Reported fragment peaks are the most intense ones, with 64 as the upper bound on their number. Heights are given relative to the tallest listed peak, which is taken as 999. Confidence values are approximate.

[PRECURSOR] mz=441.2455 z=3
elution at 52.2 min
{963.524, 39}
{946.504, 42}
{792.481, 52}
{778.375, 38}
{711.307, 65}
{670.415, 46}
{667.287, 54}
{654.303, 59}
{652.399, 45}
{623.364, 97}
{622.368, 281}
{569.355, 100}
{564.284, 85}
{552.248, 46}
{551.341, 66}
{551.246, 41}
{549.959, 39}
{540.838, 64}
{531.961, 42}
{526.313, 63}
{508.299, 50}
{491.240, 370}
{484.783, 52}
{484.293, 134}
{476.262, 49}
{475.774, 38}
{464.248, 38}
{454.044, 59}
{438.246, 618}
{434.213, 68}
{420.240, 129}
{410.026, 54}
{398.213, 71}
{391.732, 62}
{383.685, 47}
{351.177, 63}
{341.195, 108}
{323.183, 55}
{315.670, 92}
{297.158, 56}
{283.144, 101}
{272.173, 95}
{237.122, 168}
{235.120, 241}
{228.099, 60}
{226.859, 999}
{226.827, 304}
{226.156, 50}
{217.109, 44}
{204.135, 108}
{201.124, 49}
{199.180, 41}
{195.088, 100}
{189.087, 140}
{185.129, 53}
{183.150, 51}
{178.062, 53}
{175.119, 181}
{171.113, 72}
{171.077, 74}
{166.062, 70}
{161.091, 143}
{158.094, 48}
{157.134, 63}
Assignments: [(438.25, "y4"), (622.37, "y6"), (161.09, "a2"), (189.09, "b2"), (420.24, "y4-H2O"), (204.14, "y2"), (341.20, "y3"), (171.08, "b2-H2O"), (551.34, "y5"), (228.10, "b3-H2O"), (323.18, "y3-H2O"), (792.48, "y8"), (946.50, "y10-NH3"), (963.52, "y10")]
First choice: STGIGNGIAIPHGK [high]
Modified residues: none; Formula: C57H96N18O18; Calculated monoisotopic mass: 1320.7150 Da; Matched intensity: 28%; Bond coverage: 8 of 13; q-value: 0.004; From protein: Nitrogen regulatory protein (ptsN, P69829); Residues: 62-75; Precursor neutral mass: 1320.715 Da; Termini: one end was not made by the enzyme; Stretches of unproven order: S1-T2, G3-I4, G5-N6, G7-I8, G13-K14

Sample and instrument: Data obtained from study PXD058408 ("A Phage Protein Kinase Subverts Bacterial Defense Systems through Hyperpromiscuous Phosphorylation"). The origin of the sample is Escherichia coli. Recorded for this sample: material: cells. Cleaved with trypsin. The technique used to fragment the peptides was HCD.